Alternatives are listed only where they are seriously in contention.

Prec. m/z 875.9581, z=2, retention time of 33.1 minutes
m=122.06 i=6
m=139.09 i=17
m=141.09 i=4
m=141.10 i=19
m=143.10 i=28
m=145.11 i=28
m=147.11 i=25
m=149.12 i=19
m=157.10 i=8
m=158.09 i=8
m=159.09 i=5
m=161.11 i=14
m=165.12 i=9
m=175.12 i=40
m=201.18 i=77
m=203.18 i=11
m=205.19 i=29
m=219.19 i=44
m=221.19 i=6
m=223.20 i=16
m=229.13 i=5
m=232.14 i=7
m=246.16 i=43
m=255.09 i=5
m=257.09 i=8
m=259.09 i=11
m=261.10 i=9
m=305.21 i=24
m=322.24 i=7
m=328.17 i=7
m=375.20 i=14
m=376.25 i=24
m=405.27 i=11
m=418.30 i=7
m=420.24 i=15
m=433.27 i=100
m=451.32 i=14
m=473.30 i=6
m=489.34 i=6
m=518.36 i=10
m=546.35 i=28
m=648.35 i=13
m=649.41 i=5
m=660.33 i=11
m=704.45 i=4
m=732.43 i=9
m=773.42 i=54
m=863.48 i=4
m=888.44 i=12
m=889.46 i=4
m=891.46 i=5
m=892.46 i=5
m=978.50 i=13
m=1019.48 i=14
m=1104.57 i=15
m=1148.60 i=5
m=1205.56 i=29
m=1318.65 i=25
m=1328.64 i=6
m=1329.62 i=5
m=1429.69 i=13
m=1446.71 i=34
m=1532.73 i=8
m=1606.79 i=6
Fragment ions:
- y1, 175.12
- y2, 246.16
- y3, 375.20
- y6, 660.33
- y7, 773.42
- y8, 888.44
- y9, 1019.48
- y10, 1205.56
- y11, 1318.65
- b1, 433.27
- b2, 546.35
- b3, 732.43
- b4, 863.48
- b5, 978.50
- b7, 1148.60
- y1-NH3, 158.09
- y2-NH3, 229.13
- a1, 405.27
- a2, 518.36
- a3, 704.45
- internal-GV, 157.10
- internal-EE, 259.09
- imm. W, 159.09
- cleaved tag, 305.21
Best match: (itraq8)-QIWMDLGVEEAR
Conf.: 99%
Modifications: an iTRAQ 8-plex tag on the N-terminus
Mass error: -0.6 ppm
Explained intensity: 46%
Backbone bonds with an ion: 10 of 11
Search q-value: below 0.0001
Protein: Alanine--tRNA ligase (AARS, A0A3Q1FTP4)
Protein positions: 154-165
Species: Acanthochromis polyacanthus
Observed mass: 1749.902 Da
Order not shown by the fragments: V8-E9

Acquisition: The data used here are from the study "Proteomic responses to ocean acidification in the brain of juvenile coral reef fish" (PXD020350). Species: Acanthochromis polyacanthus. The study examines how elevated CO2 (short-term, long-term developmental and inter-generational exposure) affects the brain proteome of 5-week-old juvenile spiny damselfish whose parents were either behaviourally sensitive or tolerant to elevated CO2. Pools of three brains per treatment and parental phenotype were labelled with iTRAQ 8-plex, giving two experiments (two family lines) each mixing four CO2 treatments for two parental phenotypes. Sample conditions: material: whole brain; time: juvenile, 5 weeks old; extract: protein, tryptic peptides, SCX fractionated; mixed channels: control and elevated CO2 (short-term, long-term, inter-generational) for sensitive and tolerant parental phenotypes. enzyme=trypsin. Measurements were performed with Q Exactive HF as the instrument.